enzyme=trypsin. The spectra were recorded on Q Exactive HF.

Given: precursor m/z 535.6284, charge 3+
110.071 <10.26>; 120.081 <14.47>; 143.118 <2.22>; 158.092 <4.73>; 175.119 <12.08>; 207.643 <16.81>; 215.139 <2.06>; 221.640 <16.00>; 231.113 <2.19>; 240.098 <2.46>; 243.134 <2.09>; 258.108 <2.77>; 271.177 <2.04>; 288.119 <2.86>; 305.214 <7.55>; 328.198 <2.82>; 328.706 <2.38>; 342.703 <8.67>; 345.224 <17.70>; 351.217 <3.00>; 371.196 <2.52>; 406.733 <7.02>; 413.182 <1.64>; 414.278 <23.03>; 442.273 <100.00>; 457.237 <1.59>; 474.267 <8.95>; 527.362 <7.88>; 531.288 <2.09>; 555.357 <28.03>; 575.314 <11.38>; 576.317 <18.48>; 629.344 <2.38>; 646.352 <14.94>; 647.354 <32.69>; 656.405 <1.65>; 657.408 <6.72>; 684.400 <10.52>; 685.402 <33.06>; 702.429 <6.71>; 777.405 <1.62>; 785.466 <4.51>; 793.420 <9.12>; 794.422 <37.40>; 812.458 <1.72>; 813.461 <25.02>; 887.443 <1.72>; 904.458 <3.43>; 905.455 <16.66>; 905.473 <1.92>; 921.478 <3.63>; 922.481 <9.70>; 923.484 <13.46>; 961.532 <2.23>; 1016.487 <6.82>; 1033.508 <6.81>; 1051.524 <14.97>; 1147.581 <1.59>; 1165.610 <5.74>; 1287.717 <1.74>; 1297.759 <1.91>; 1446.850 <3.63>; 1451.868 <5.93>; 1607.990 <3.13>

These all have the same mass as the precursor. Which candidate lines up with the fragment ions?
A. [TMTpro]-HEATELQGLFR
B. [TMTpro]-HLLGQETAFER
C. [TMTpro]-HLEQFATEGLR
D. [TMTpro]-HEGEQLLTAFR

Which one? C, [TMTpro]-HLEQFATEGLR. Matched b and y ions stand at 3 for A, 4 for B, 14 for C and 3 for D.

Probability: 99%
Marked peaks:
H immonium	110.07
F immonium	120.08
y1-NH3	158.09
y1	175.12
int LE-CO	215.14
b1²⁺	221.64
int EQ-H2O	240.10
int LE	243.13
int EQ	258.11
y2-NH3	271.18
int TEG	288.12
tag ion	305.21
y3-NH3	328.20
b3²⁺	342.70
y3	345.22
b4²⁺	406.73
a1	414.28
b1	442.27
y4-NH3	457.24
y4	474.27
a2	527.36
b2	555.36
y5	575.31
y6	646.35
a3	656.41
b3	684.40
y7	793.42
b4	812.46
y8-NH3	904.46
y8	921.48